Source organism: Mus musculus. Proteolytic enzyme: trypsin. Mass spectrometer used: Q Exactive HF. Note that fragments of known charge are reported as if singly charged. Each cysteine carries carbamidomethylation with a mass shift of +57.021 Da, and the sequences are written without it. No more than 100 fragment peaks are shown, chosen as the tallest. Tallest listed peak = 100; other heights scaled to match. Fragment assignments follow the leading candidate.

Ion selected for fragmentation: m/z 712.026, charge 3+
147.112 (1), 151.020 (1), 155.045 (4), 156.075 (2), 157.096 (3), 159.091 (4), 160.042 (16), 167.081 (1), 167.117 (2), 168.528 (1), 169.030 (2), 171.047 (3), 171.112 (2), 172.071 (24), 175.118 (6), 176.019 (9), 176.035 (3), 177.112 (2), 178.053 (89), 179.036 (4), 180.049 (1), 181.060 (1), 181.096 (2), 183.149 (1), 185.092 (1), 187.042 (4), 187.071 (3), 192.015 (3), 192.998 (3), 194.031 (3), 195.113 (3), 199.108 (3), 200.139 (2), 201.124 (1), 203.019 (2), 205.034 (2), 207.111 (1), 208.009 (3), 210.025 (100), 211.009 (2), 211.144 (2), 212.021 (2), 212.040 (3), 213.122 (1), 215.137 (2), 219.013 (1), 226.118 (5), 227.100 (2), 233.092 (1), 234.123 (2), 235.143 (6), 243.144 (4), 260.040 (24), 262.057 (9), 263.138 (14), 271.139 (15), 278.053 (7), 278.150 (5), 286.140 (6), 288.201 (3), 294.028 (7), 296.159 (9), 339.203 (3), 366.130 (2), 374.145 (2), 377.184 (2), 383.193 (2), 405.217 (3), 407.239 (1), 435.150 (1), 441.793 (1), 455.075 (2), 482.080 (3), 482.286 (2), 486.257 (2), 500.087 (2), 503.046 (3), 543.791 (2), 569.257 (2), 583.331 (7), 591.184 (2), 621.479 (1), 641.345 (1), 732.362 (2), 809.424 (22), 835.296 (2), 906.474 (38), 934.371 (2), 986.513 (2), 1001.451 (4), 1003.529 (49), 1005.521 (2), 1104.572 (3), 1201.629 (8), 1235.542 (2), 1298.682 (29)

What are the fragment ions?
y1 +R 175.118
y4 +GLH 482.286
y5 +T 583.331
y7 +PE 809.424
y7++ 405.217
y8 +P 906.474
y9 +P 1003.529
y10 +T 1104.572
y11 +P 1201.629
y12 +P 1298.682
b2 +GN 172.071
b3 +V 271.139
y9-NH3 986.513
y10-H2O++ 543.791
b2-NH3 155.045
b6-NH3 569.257
a3 243.144
int PPT-H2O 278.150
int PPT 296.159
int SDY 366.130
int SPPT 383.193

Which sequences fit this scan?
GNVLSDYSPPTPPPETGLHR 99%